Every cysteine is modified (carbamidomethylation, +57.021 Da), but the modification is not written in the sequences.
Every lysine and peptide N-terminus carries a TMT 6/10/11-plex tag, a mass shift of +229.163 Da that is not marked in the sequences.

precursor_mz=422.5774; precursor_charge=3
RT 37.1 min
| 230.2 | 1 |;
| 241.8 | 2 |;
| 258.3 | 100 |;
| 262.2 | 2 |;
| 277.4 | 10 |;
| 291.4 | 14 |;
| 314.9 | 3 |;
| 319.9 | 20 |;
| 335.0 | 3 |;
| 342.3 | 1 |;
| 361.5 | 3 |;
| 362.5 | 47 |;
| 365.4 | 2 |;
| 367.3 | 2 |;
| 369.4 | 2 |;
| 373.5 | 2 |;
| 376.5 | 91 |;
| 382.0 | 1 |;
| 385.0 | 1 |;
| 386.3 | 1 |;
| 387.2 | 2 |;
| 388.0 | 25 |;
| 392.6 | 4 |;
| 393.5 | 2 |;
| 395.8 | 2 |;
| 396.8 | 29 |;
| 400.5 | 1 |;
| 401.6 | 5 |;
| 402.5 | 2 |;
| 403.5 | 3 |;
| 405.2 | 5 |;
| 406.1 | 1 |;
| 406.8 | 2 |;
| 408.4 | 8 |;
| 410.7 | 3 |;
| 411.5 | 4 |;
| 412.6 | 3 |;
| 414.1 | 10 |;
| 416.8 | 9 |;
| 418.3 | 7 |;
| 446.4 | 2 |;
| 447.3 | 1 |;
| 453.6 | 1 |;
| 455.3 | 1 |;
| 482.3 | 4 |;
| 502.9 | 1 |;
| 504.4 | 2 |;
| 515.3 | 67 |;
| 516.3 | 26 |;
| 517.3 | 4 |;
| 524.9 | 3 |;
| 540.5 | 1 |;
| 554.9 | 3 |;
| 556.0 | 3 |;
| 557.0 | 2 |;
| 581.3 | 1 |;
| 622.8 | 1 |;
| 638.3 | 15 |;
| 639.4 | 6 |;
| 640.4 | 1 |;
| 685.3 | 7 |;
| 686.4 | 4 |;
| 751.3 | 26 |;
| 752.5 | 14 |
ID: HDVGLPGVSR (99%)
Formula: C52[13C]4H93N16[15N]O16
Calculated monoisotopic mass: 1264.7091 Da
Mass error: +1.0 ppm
Matched intensity: 65%
Backbone bonds with an ion: 5 of 9
Source protein: Nucleolar protein 14 (NOP14, P78316)
Protein positions: 50-59
Observed mass: 1264.710 Da
Residues the ladder does not order: H1-D2, G7-R10
Identified fragments:
y5^2	258.3
b5^2	376.5
y5	515.3
y5 isotope	516.3
b5	751.3
b4^2	319.9
b4	638.3
b3^2	291.4
b5 isotope	752.5
prec-H2O^3	416.8
y7	685.3
y4	418.3
b4 isotope	639.4
y7 isotope	686.4
b2	482.3
y6^2	314.9
b2^2	241.8

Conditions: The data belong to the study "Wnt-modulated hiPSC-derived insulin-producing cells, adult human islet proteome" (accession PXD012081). Derived from Homo sapiens. Sample conditions: run type: fraction series; material: hiPSC-derived pancreatic endocrine cells and adult pancreatic islets (mixed in TMT pool); extract: basic pH reversed-phase peptide fraction. Proteolysis: trypsin. Setup: Orbitrap Fusion, CID. Fragment m/z values are accurate only to about 0.5.